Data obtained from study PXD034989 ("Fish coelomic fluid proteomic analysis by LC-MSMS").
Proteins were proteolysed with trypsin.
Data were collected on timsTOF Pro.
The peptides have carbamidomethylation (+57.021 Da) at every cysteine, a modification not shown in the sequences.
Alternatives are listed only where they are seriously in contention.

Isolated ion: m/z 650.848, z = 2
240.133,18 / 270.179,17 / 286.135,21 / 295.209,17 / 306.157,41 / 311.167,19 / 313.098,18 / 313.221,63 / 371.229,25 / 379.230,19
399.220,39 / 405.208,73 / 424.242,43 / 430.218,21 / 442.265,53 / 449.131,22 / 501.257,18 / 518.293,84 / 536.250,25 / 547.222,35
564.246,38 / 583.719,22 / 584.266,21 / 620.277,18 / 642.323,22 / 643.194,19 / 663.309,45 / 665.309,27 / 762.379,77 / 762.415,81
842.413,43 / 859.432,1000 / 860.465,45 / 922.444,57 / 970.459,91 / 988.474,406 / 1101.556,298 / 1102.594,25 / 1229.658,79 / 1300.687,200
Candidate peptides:
1. AKIEPVVEEMR | 0.99
Mods: none; Molecular formula: C56H97N15O18S; Bonds covered: 8 of 10; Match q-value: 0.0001; Precursor neutral mass: 1299.681 Da; Order not shown by the fragments: M10-R11
What each peak is:
- y2, 306.157
- y4, 564.246
- y5, 663.309
- y6, 762.379
- y7, 859.432
- y7++, 430.218
- y8, 988.474
- y9, 1101.556
- y10, 1229.658
- b3, 313.221
- b4, 442.265
- y4-NH3, 547.222
- y7-NH3, 842.413
- y8-H2O, 970.459
- b3-H2O, 295.209
- p, 1300.687
- int(KIE), 371.229